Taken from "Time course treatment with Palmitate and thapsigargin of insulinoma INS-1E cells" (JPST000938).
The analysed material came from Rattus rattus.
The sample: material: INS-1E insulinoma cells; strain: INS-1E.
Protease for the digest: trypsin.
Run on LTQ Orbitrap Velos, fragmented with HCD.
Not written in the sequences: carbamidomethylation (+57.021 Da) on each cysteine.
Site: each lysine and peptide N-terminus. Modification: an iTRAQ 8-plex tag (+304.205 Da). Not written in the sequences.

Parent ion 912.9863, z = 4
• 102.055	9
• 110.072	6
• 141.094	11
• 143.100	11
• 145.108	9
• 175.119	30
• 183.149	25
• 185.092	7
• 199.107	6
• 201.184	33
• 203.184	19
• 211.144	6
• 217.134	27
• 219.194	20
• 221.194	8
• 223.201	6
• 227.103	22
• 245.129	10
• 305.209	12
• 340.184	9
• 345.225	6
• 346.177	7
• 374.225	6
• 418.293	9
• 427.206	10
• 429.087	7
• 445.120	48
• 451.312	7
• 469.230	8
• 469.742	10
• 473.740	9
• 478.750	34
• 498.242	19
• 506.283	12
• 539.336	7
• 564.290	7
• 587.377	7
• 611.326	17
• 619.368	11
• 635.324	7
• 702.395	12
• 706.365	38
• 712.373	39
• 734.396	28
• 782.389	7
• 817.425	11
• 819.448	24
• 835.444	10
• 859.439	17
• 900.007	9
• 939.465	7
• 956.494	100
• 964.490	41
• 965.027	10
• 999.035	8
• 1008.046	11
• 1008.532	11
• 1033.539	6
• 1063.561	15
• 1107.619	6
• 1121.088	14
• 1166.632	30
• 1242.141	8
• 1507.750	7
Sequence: SNLDTEVTTTKESPEIEPLPFTLAHDR
Estimated confidence: near certain
Modifications: only the fixed ones | Molecular formula: C146[13C]14H258N40[15N]2O54 | Theoretical neutral mass: 3647.9144 Da | Intensity explained: 66% | Backbone bonds with an ion: 17 of 26 | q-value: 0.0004 | Order taken from the database: S1-N2, T8-K11, E12-S13, P14-E15, I16-E17, P18-L19, H25-D26
Annotation: 956.494 (y8), 964.490 (b6), 712.373 (y6), 478.750 (y8++), 175.119 (y1), 1166.632 (y10), 734.396 (b4), 217.134 (internal PF-CO), 183.149 (internal PL-CO), 227.103 (internal PE), 498.242 (y4), 859.439 (y7), 611.326 (y5), 1063.561 (b7), 1121.088 (b15++), 506.283 (b2), 305.209 (intact tag), 619.368 (b3), 1008.532 (b13++ M+1), 1008.046 (b13++), 817.425 (b5-H2O), 245.129 (internal PF), 469.742 (y8-H2O++), 835.444 (b5), 427.206 (y3), 102.055 (imm(E)), 340.184 (internal PEI), 900.007 (b11++), 469.230 (internal PEIE), 999.035 (b13-H2O++), 1242.141 (b17++), 939.465 (y8-NH3), 346.177 (internal PFT), 185.092 (internal SP), 110.072 (imm(H)), 211.144 (internal PL), 199.107 (internal PE-CO)